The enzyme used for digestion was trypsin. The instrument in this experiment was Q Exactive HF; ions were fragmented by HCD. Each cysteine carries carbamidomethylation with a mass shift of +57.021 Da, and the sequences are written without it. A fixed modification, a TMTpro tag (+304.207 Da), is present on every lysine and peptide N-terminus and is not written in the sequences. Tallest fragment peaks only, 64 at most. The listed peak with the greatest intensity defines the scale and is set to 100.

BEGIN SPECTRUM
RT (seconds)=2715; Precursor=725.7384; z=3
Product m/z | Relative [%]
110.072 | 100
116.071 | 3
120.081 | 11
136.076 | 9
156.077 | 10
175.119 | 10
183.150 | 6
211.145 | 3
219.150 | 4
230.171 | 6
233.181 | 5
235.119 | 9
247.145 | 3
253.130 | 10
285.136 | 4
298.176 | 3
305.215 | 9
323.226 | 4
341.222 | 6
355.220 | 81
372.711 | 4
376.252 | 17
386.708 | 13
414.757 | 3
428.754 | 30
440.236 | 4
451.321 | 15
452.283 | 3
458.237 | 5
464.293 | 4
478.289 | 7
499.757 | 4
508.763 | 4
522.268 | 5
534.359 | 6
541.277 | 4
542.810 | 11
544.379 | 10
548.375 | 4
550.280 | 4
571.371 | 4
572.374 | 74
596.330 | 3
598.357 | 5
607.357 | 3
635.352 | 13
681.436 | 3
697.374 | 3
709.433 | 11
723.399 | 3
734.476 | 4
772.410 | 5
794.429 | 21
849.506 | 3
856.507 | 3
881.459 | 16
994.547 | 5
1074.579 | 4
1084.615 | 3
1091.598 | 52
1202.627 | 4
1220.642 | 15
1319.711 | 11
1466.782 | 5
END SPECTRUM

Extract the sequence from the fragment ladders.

For the precursor at m/z 725.7384 in charge state 3+, the neutral mass is 2174.193 Da.

y series (read from the C-terminus; start 19.018, water plus a proton):
y1 175.119: +156.101 = R
y ion 440.236: +265.117 = perhaps H + Q (order unknown)
y ion 596.330: +156.094 = perhaps R, or G + V (order unknown)
y ion 697.374: +101.044 = T
y ion 794.429: +97.055 = P
y ion 881.459: +87.030 = S
y ion 994.547: +113.088 = L/I
y ion 1091.598: +97.051 = P
y ion 1220.642: +129.044 = E
y ion 1319.711: +99.069 = V
y ion 1466.782: +147.071 = F
The whole peptide (MH+) lies 708.42 above the last y ion, matching an open gap

b ladder, read from the N-terminal end, beginning with a proton (1.007):
b1 376.252: +375.245 = A with the terminal +304.21
b3 572.374: +196.122 = perhaps P + V (order unknown)
b4 709.433: +137.059 = H
b5 856.507: +147.074 = F
b7 1084.615: +228.108 = perhaps D + L/I, or E + V, or M + P (order unknown)

So far the sequence reads A[196.122]HFVEPLSPT[156.094][265.117]R, with masses in place of the unread parts. Any L could be I.

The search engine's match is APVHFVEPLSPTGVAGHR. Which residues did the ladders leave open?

PV weighs 196.121, for the gap of 196.122.
GV weighs 156.090, for the gap of 156.094.
AGH weighs 265.117, for the gap of 265.117.
Whole peptide: calculated 2174.192 Da, measured 2174.193.

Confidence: 99%
Assigned peaks:
immonium H	110.072
immonium F	120.081
y1+	175.119
internal PL-CO	183.150
internal PL	211.145
internal FV-CO	219.150
internal FV	247.145
internal HF	285.136
internal PLS	298.176
whole tag	305.215
b4++	355.220
b1+	376.252
b5++	428.754
y4+	440.236
b6++	478.289
b7++	542.810
a3+	544.379
b3+	572.374
y6+	596.330
a4+	681.436
y7+	697.374
b4+	709.433
y8+	794.429
b5+	856.507
y9+	881.459
y10+	994.547
y11-NH3+	1074.579
b7+	1084.615
y11+	1091.598
y12-H2O+	1202.627
y12+	1220.642
y13+	1319.711
y14+	1466.782